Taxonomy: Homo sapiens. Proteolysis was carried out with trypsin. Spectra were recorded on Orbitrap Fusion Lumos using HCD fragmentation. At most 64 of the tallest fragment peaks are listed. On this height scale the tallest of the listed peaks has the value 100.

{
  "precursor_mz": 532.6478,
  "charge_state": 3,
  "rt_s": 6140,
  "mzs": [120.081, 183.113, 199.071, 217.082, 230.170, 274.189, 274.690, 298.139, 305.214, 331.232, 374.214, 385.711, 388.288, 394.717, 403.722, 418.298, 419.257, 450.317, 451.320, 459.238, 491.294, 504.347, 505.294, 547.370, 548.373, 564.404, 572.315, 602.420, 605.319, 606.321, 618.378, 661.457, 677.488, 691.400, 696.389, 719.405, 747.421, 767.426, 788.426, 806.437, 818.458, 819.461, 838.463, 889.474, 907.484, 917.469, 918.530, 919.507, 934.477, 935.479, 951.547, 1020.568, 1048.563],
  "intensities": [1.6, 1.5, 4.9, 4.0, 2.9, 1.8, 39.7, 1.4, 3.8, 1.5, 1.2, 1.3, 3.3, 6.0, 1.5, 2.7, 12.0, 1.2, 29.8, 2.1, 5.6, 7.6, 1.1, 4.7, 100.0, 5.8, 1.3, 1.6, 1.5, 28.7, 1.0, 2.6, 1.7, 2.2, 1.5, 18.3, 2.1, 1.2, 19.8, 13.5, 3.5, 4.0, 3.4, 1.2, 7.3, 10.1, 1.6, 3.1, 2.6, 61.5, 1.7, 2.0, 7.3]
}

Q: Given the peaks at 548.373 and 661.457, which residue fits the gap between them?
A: It works out to 113.084, which fits leucine or isoleucine (L/I) (residue mass 113.084).

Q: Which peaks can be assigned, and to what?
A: internal SE-H2O = 199.071, internal SE = 217.082, y2^2 = 274.690, cleaved tag = 305.214, y3^2 = 331.232, y1 = 451.320, b1 = 491.294, y2 = 548.373, b2 = 606.321, y3 = 661.457, b3 = 719.405, b4-H2O = 788.426, b4 = 806.437, a5 = 907.484, b5-H2O = 917.469, b5 = 935.479, a6 = 1020.568, b6 = 1048.563

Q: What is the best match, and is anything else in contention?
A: [TMTpro]-WDLSELPK[TMTpro]
Estimated probability: 0.99

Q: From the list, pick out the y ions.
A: y1, y2 and y3.